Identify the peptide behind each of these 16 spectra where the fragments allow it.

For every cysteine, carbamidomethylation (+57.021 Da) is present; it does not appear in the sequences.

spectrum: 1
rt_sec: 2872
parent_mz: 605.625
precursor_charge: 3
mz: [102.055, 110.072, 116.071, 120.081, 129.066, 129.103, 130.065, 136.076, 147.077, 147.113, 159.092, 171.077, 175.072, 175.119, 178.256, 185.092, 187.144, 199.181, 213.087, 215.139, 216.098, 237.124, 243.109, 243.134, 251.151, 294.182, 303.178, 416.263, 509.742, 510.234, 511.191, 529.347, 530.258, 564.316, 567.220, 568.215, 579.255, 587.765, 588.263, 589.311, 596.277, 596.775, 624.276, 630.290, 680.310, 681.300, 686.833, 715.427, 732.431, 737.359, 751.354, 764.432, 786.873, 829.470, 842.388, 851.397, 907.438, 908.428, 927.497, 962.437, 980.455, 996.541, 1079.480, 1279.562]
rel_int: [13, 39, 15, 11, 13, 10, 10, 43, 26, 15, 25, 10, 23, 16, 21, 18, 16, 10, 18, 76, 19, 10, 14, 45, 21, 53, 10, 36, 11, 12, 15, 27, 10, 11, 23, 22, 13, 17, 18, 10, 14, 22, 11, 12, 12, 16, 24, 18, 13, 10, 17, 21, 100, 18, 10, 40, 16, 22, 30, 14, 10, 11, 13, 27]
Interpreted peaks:
  147.113 y1 +K
  294.182 y2 +F
  216.098 y3^2+ +D[Cation:Na]
  630.290 y11^2+
  686.833 y12^2+ +L
  751.354 y13^2+ +E
  786.873 y14^2+ +A
  851.397 y15^2+ +E
  243.134 b2 +LE
  129.103 y1-H2O
  842.388 y15-H2O^2+
  215.139 a2
  102.055 immonium E
  120.081 immonium F
First choice: LEAELGNMQGLVEDFK with a sodium ion in place of a proton (+21.982 Da) (unlocalised) (fairly high, 90%)

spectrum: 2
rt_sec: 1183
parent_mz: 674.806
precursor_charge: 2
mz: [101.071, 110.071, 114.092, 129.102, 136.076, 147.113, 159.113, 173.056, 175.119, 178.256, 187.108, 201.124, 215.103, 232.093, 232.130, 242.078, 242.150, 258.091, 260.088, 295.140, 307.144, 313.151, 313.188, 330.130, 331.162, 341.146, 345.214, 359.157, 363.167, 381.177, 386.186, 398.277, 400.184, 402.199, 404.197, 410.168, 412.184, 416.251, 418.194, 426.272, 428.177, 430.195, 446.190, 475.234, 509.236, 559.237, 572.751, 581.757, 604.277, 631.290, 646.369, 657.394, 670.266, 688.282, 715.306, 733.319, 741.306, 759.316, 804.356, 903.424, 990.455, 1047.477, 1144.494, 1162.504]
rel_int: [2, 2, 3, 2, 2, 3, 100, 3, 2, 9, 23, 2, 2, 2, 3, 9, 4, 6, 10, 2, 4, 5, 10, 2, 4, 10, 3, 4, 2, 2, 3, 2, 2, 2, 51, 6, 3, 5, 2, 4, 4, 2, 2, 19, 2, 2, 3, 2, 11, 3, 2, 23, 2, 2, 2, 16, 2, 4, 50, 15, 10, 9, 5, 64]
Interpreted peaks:
  147.113 y1 +K
  307.144 y2 +C
  404.197 y3 +P
  475.234 y4 +A
  604.277 y5 +E
  733.319 y6 +E
  804.356 y7 +A
  903.424 y8 +V
  990.455 y9 +S
  1047.477 y10 +G
  1162.504 y11 +N[Deamidated]
  581.757 y11^2+
  631.290 y12^2+ +V
  187.108 b2 +SV
  359.157 b4 +N[Deamidated]G
  446.190 b5 +S
  129.102 y1-H2O
  386.186 y3-H2O
  715.306 y6-H2O
  1144.494 y11-H2O
  572.751 y11-H2O^2+
  341.146 b4-H2O
  428.177 b5-H2O
  159.113 a2
  331.162 a4
  418.194 a5
  173.056 int. N[Deamidated]G
  215.103 int. VN[Deamidated]
  242.078 int. N[Deamidated]GS-H2O
  258.091 int. PC
  260.088 int. N[Deamidated]GS
  330.130 int. AEE
First choice: SVN[Deamidated]GSVAEEAPCK (high, 99%)
PTMs: deamidation on N3 | Chemical formula: C54H89N15O23S | Cleavages seen: 12 of 12

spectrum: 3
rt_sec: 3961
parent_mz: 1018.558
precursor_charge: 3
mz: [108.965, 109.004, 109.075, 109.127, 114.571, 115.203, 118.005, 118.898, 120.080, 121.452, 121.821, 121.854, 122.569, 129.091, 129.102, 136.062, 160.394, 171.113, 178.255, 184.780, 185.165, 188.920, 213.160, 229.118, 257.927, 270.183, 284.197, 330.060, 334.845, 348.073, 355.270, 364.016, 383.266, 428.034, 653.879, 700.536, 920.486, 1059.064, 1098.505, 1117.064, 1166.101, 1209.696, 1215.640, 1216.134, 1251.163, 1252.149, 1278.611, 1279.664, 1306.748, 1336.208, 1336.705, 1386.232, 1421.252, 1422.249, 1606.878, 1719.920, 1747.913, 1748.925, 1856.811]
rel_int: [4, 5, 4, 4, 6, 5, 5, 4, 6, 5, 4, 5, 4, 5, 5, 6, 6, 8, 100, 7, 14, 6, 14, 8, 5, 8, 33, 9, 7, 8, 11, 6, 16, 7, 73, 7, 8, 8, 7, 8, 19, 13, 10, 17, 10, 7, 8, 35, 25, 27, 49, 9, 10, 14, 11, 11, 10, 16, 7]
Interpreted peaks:
  1209.696 y11
  1306.748 y12 +P
  653.879 y12^2+
  1059.064 y19^2+
  1166.101 y21^2+ +VD
  1215.640 y22^2+ +V
  1251.163 y23^2+ +A
  1279.664 y24^2+ +G
  1336.208 y25^2+ +I
  1421.252 y27^2+ +AV
  213.160 b2 +IV
  284.197 b3 +A
  383.266 b4 +V
  1747.913 b17
  185.165 a2
  355.270 a4
  1719.920 a17
  171.113 int. VA
  229.118 int. EV
  270.183 int. VAV
  120.080 immonium F
  1216.134 y22^2+ M+1
  1336.705 y25^2+ M+1
  1748.925 b17 M+1
First choice: IVAVIGAVVDVQFDEGLPPILNALEVQGR and a sodium ion in place of a proton (+21.982 Da), position not fixed by the fragments (low, 40%)

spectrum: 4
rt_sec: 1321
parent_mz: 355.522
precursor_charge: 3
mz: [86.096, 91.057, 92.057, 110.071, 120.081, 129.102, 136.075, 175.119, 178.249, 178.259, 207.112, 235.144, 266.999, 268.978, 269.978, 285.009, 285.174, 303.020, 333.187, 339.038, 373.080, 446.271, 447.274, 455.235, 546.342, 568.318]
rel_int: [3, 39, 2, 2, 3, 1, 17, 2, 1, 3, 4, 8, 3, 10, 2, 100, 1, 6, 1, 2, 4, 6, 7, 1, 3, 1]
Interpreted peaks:
  455.235 y4
  568.318 y5 +I
  129.102 y1-H2O
  207.112 a2
  86.096 immonium L/I
  110.071 immonium H
  120.081 immonium F
  136.075 immonium Y
First choice: SFYVINGHK (low, 55%)

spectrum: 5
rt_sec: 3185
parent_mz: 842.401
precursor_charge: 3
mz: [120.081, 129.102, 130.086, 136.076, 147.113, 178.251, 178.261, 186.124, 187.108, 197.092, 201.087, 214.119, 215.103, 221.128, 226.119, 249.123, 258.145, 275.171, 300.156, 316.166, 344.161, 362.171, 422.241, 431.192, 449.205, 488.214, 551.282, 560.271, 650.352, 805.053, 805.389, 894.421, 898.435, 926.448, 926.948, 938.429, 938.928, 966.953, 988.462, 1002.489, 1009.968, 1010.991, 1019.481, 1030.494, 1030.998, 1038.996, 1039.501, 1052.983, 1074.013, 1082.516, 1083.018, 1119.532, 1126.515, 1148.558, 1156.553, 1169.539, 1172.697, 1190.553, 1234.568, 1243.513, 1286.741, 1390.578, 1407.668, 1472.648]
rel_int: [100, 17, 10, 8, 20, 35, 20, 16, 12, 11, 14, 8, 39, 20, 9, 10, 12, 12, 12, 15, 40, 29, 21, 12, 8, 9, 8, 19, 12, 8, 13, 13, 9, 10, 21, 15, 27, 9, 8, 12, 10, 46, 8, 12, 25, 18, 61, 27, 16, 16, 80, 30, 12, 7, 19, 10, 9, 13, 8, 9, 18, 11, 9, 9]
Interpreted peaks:
  147.113 y1 +K
  275.171 y2 +Q
  422.241 y3 +F
  551.282 y4 +E
  650.352 y5 +V
  894.421 y7 +ED
  1119.532 y9 +PQ
  560.271 y9^2+
  129.102 y1-H2O
  130.086 y1-NH3
  258.145 y2-NH3
  226.119 int. GPA
  120.081 immonium F
First choice: ATFSGPAGPILS[Phospho]LNPQEDVEFQK (low, 50%); or ATFS[Phospho]GPAGPILSLNPQEDVEFQK (very low, 30%)

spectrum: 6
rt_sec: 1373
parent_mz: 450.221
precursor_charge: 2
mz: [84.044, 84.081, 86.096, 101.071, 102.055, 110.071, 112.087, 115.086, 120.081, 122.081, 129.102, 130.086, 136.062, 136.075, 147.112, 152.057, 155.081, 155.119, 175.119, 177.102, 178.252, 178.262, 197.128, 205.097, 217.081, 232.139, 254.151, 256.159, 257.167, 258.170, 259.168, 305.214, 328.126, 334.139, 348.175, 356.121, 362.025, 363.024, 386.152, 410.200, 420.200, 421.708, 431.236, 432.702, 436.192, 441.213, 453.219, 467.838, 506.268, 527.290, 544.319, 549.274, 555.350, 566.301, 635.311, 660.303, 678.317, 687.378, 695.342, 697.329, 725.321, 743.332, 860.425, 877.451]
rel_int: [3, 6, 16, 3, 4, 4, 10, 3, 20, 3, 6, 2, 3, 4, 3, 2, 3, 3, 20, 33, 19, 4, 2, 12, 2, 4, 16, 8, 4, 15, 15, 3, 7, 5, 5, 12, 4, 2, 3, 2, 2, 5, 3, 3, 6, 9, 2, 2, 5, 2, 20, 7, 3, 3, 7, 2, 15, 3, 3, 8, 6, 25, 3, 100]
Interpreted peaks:
  175.119 y1 +R
  232.139 y2 +G
  431.236 y4 +AQ
  544.319 y5 +I
  695.342 y6 +E[Cation:Na]
  348.175 y6^2+
  421.708 y7^2+ +F
  205.097 b2 +GF
  356.121 b3 +E[Cation:Na]
  725.321 b7
  527.290 y5-NH3
  678.317 y6-NH3
  177.102 a2
  328.126 a3
  697.329 a7
  441.213 precursor-H2O^2+
  84.044 immonium Q-NH3
  86.096 immonium L/I
  101.071 immonium Q
  112.087 immonium R-NH3
  120.081 immonium F
First choice: GFEIAQGR with a sodium ion in place of a proton (+21.982 Da) (unlocalised) (fairly high, 90%)

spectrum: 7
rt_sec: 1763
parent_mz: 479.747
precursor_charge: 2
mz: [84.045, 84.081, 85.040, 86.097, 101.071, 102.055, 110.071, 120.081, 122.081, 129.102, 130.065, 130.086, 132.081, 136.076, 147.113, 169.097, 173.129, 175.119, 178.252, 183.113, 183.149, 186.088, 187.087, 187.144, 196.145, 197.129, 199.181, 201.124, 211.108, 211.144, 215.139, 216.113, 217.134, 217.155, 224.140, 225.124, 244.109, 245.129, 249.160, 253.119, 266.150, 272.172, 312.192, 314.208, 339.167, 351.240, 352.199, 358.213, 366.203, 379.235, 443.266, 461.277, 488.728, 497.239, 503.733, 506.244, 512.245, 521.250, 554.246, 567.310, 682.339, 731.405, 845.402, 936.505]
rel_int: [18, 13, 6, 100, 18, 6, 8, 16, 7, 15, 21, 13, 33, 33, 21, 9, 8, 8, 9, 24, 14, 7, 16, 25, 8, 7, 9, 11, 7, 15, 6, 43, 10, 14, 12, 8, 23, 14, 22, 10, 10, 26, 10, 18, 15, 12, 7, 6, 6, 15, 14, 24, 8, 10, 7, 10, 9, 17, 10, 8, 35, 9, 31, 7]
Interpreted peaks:
  147.113 y1 +K
  567.310 y5
  682.339 y6 +D
  845.402 y7 +Y
  129.102 y1-H2O
  130.086 y1-NH3
  201.124 y2-NH3
  249.160 a2
  84.081 immonium K-NH3
  86.097 immonium L/I
  136.076 immonium Y
First choice: LYDIDVAK + a sodium ion in place of a proton (+21.982 Da) (site open) (fairly high, 90%)

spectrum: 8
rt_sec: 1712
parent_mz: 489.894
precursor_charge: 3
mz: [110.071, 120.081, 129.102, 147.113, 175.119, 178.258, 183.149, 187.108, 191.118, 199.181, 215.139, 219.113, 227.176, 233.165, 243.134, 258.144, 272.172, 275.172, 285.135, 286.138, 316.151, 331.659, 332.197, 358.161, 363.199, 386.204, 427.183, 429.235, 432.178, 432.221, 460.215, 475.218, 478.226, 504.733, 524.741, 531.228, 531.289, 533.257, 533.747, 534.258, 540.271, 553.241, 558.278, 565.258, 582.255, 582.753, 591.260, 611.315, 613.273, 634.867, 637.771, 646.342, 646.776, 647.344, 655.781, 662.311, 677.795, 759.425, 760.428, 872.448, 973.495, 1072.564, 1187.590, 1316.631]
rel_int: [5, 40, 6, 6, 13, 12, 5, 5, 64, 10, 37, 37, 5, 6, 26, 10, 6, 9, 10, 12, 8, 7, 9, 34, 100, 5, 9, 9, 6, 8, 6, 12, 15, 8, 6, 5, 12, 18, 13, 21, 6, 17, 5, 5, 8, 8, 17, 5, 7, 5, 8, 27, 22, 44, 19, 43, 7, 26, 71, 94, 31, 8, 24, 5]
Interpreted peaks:
  175.119 y1 +R
  363.199 y3 +ST
  478.226 y4 +D
  565.258 y5 +S
  662.311 y6 +P
  331.659 y6^2+
  872.448 y8 +PI
  973.495 y9 +T
  1072.564 y10 +V
  613.273 y11^2+ +D[Cation:Ca]
  677.795 y12^2+ +E
  243.134 b2 +IE
  460.215 y4-H2O
  215.139 a2
First choice: IEDVTPIPSDSTR, carrying a calcium ion in place of two protons (+37.947 Da) at an undetermined site (fairly high, 90%)

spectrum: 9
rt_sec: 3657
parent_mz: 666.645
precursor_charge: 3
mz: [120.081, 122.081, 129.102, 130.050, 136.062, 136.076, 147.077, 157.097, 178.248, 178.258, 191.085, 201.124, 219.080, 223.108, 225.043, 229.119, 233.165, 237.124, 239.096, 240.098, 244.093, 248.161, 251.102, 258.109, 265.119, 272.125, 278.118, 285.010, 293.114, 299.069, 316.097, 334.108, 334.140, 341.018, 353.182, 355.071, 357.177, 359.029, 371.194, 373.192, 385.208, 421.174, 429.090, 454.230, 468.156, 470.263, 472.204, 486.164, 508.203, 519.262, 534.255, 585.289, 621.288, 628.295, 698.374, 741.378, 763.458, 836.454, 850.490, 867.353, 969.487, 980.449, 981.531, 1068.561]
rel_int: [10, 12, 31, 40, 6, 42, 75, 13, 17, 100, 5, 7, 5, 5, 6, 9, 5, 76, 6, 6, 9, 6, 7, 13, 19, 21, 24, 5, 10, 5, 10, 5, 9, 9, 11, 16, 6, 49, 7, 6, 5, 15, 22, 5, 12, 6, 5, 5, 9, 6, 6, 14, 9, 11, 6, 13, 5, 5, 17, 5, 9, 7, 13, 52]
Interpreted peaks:
  147.077 y1 +Q
  278.118 y2 +M
  519.262 y4 +QL
  157.097 b2 +GV
  272.125 b3 +D
  385.208 b4 +L
  628.295 b6 +DQ
  741.378 b7 +L
  969.487 b9 +LD
  130.050 y1-NH3
  373.192 y3-H2O
  836.454 b8-H2O
  129.102 a2
  316.097 int. DMS-H2O
  334.108 int. DMS
  353.182 int. EQL-H2O
  357.177 int. LDQ
  371.194 int. EQL
  421.174 int. YEQ
  470.263 int. LDQL
  472.204 int. DLDQ
  508.203 int. SYEQ
  534.255 int. YEQL
  136.076 immonium Y
First choice: GVDLDQLLDMSYEQLMQ (high, 99%)
PTMs: none | Chemical formula: C85H136N20O31S2 | Cleavages seen: 9 of 16 | Specificity: one end was not made by the enzyme

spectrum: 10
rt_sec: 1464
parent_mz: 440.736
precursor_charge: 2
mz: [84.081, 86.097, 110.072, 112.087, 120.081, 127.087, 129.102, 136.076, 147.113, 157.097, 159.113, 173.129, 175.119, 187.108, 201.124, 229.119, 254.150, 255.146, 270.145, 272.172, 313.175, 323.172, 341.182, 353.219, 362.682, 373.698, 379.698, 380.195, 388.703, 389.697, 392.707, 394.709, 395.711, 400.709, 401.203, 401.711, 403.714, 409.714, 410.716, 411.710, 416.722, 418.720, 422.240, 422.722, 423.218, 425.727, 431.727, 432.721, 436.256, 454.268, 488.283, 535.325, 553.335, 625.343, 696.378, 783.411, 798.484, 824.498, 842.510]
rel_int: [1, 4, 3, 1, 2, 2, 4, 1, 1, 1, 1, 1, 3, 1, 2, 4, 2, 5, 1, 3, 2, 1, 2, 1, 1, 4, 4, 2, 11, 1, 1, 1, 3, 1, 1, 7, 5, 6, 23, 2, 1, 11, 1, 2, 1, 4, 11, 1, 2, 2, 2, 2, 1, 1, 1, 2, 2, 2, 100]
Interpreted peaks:
  175.119 y1 +R
  488.283 y4 +AIE
  625.343 y5 +H
  313.175 y5^2+
  696.378 y6 +A
  783.411 y7 +S
  157.097 a2
  431.727 precursor-H2O^2+
  86.097 immonium L/I
  110.072 immonium H
  112.087 immonium R-NH3
First choice: PSAHAIER (fairly high, 85%)
PTMs: none | Chemical formula: C37H61N13O12 | Cleavages seen: 5 of 7 | Specificity: one end was not made by the enzyme

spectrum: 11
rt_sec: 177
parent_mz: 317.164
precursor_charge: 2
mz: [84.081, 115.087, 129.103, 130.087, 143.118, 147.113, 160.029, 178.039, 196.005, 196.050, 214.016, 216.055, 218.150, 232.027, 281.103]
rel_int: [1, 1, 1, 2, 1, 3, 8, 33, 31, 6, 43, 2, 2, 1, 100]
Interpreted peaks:
  147.113 y1 +K
  218.150 y2 +A
  129.103 y1-H2O
  130.087 y1-NH3
  115.087 a2
  84.081 immonium K-NH3
First choice: AASGEAK (low, 40%)

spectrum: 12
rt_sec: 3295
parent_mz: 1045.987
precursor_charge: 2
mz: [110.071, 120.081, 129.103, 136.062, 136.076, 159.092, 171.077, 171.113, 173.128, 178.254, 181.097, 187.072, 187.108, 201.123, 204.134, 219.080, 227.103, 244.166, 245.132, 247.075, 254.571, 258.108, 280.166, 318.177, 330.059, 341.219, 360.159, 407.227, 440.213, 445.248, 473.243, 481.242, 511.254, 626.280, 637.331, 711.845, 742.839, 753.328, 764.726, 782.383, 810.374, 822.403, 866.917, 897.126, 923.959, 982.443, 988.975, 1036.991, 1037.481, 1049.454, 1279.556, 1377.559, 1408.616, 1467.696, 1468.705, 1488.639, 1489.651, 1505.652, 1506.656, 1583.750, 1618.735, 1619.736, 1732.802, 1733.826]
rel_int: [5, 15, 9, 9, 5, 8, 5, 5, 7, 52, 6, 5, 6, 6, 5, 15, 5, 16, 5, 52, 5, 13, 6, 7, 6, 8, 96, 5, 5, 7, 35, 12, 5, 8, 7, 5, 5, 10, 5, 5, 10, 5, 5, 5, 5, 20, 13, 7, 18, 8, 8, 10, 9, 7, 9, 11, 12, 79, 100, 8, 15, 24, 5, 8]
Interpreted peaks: none made
First choice: no reliable match

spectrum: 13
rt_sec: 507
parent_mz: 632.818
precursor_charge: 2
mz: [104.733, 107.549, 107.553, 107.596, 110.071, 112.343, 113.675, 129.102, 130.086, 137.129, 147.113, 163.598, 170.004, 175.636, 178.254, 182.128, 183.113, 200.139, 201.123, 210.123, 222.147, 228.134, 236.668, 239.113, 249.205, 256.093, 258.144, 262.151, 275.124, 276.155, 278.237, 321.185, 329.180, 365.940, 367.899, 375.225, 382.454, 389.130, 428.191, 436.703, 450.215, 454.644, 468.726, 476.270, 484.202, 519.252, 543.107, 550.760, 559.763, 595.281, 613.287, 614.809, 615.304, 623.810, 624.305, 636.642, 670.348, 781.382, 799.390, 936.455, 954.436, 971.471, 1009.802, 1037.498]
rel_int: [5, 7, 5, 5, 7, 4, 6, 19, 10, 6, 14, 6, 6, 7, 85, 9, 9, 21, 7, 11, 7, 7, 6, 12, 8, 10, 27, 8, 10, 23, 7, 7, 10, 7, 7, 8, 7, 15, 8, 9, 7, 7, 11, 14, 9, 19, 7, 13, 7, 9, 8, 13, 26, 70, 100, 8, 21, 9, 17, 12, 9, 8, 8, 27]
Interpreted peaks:
  147.113 y1 +K
  276.155 y2 +E
  375.225 y3 +V
  476.270 y4 +T
  670.348 y6 +GH
  799.390 y7 +E
  936.455 y8 +H
  468.726 y8^2+
  1037.498 y9 +T
  519.252 y9^2+
  228.134 b2 +QV
  329.180 b3 +T
  595.281 b5 +HE
  559.763 b10^2+
  129.102 y1-H2O
  130.086 y1-NH3
  258.144 y2-H2O
  781.382 y7-H2O
  210.123 b2-H2O
  436.703 b8-H2O^2+
  971.471 b9-H2O
  550.760 b10-H2O^2+
  200.139 a2
  623.810 precursor-H2O^2+
  624.305 precursor-NH3^2+
  183.113 int. VT-H2O
  201.123 int. VT
  239.113 int. TH
  110.071 immonium H
First choice: QVTHEGHTVEK (high, 99%)
PTMs: none | Chemical formula: C53H85N17O19 | Cleavages seen: 8 of 10 | Specificity: one end was not made by the enzyme

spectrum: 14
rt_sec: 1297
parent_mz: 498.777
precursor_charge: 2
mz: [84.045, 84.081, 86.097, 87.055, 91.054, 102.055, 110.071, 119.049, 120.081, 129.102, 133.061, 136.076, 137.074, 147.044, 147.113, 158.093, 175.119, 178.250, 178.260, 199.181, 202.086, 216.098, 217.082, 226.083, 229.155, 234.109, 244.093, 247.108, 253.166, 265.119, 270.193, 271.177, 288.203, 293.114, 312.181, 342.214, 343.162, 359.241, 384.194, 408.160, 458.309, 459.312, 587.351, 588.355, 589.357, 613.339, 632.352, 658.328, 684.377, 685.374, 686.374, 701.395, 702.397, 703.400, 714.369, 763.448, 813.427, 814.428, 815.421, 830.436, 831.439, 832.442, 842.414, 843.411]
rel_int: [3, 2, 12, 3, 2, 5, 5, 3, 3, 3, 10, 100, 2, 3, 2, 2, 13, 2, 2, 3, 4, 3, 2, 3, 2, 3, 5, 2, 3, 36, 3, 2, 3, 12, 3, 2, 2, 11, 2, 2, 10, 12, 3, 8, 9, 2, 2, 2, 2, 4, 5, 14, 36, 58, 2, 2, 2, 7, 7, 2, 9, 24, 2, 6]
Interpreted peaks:
  133.061 y1 +N
  234.109 y2 +T
  763.448 b8
  216.098 y2-H2O
  217.082 y2-NH3
  632.352 b7-H2O
  199.181 a2
  86.097 immonium L/I
  87.055 immonium N
  110.071 immonium H
First choice: LIAHAGSLTN (very low, 20%); or YVFEAVIR (very low, 10%)

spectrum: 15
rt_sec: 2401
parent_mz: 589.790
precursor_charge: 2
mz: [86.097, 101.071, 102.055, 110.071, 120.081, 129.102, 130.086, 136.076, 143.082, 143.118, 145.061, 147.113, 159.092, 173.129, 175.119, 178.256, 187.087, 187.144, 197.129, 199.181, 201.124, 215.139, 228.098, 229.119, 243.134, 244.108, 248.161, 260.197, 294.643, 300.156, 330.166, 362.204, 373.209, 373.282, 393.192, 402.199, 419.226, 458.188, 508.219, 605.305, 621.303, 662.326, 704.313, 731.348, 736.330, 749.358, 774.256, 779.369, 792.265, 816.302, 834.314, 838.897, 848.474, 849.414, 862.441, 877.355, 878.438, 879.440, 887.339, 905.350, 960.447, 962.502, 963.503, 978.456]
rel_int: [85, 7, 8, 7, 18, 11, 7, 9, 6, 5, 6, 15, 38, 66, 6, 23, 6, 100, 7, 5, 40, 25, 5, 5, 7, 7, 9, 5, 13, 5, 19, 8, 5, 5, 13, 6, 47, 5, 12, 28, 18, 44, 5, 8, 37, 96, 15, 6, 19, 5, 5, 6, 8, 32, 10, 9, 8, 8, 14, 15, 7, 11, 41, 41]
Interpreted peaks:
  175.119 y1 +R
  393.192 y3 +SM
  508.219 y4 +D
  621.303 y5 +L
  736.330 y6 +D
  849.414 y7 +I
  978.456 y8 +E
  201.124 b2 +SL
  330.166 b3 +E
  960.447 y8-H2O
  173.129 a2
  86.097 immonium L/I
  102.055 immonium E
First choice: SLEIDLDSMR (high, 99%)
PTMs: none | Chemical formula: C48H83N13O19S | Cleavages seen: 7 of 9 | Specificity: one end was not made by the enzyme

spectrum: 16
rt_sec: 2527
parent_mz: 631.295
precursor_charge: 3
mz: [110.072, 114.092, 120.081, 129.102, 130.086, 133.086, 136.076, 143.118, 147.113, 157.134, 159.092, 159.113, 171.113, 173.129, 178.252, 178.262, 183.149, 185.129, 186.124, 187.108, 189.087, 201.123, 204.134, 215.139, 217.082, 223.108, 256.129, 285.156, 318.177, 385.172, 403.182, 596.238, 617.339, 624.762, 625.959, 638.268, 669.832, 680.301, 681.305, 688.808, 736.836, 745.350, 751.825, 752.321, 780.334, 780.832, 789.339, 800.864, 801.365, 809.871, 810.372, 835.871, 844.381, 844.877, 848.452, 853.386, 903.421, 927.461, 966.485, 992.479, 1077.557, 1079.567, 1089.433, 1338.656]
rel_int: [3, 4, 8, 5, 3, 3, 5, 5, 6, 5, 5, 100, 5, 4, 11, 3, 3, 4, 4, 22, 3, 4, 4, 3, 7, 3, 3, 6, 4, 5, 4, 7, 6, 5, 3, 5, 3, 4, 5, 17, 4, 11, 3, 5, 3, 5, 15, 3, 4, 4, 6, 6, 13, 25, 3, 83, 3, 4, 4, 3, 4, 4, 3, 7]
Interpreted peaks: none made
First choice: unidentified

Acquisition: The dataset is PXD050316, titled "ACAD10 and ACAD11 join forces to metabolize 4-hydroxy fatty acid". This sample is of Homo sapiens origin. HA/SBP-tagged ACAD10 affinity-purified from HepG2 lysate with anti-HA or streptavidin beads; S-Trap digestion with trypsin/LysC; nano-LC reversed-phase C18 gradient; Orbitrap Fusion Lumos DDA with HCD, Orbitrap MS1/MS2; Proteome Discoverer Sequest search. Recorded for this sample: material: cell lysate affinity pull-down; extract: anti-HA pull-down. Cleavage enzyme: trypsin. Spectra were recorded on Orbitrap Fusion Lumos using HCD fragmentation.